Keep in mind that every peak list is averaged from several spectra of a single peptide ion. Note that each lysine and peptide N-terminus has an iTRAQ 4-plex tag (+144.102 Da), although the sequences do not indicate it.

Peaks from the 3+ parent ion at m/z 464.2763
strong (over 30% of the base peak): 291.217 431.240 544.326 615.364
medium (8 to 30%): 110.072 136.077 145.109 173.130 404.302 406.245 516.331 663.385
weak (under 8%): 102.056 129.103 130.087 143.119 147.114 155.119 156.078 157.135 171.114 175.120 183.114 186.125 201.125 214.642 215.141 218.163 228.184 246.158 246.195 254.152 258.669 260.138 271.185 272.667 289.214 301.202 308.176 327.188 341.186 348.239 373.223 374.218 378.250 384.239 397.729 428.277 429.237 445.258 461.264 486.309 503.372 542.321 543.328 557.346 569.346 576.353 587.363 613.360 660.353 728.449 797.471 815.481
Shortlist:
* TQGIALSLGDK, probability 99%
Matched intensity: 68%; Backbone bonds with an ion: 9 of 10
Assigned peaks: 291.217 [y1], 406.245 [y2], 576.353 [y4], 663.385 [y5], 246.158 [b1], 374.218 [b2], 431.240 [b3], 544.326 [b4], 615.364 [b5], 728.449 [b6], 815.481 [b7], 445.258 [y3-H2O], 797.471 [b7-H2O], 218.163 [a1], 516.331 [a4], 587.363 [a5], 143.119 [int GI-CO], 171.114 [int GI], 173.130 [int LS-CO], 183.114 [int LS-H2O], 201.125 [int LS], 145.109 [tag ion]

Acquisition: The sample was prepared from Plasmodium falciparum. The peptide ions were fragmented by HCD.